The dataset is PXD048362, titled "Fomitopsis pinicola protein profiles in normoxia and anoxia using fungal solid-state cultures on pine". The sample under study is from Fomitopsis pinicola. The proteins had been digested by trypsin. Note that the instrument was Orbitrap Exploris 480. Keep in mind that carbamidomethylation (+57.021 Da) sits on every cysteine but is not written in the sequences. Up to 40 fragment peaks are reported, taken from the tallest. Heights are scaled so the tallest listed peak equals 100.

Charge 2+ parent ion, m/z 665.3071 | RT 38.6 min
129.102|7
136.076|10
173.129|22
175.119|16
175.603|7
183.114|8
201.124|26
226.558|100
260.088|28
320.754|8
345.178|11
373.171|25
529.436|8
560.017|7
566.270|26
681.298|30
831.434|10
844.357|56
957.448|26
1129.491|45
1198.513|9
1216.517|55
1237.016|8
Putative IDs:
1. ISGDIYDNYNR (confident)
PTMs: none
Elemental formula: C57H84N16O21
Calculated mass: 1328.5997 Da
Mass error: -0.0 ppm
Matched intensity: 72%
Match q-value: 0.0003
Order taken from the database: G3-D4, N8-N10
Assignments: y6 at 844.357, y10 at 1216.517, y9 at 1129.491, y5 at 681.298, internal SGD at 260.088, y4 at 566.270, b2 at 201.124, y7 at 957.448, b4 at 373.171, a2 at 173.129, y1 at 175.119, a4 at 345.178, imm Y at 136.076, y10-H2O at 1198.513, b2-H2O at 183.114